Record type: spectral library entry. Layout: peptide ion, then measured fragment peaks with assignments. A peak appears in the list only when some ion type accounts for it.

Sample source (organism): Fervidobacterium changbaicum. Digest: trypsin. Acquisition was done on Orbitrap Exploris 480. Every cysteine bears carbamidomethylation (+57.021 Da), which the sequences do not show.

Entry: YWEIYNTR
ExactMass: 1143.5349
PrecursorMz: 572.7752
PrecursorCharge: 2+
m_z: [136.075,159.092,175.119,322.155,350.147,390.210,479.192,553.268,666.355,777.384,795.397,981.479]
I: [75.8,21.9,23.0,45.0,18.3,5.9,5.9,28.0,42.1,11.2,100.0,18.2]
label: ["immonium Y","immonium W","y1","a2","b2","y3","b3","y4","y5","y6-H2O","y6","y7"]
Estimated confidence: 0.99

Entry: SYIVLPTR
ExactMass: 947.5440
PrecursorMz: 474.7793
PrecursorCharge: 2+
m_z: [136.076,185.165,199.108,213.160,223.108,251.102,356.194,364.187,373.219,486.303,585.372,698.455]
I: [20.5,12.8,4.5,12.4,100.0,44.7,14.9,12.9,25.7,38.1,75.0,58.3]
label: ["immonium Y","internal IV-CO","internal PT","internal IV","a2","b2","y3-NH3","b3","y3","y4","y5","y6"]
Estimated confidence: 0.98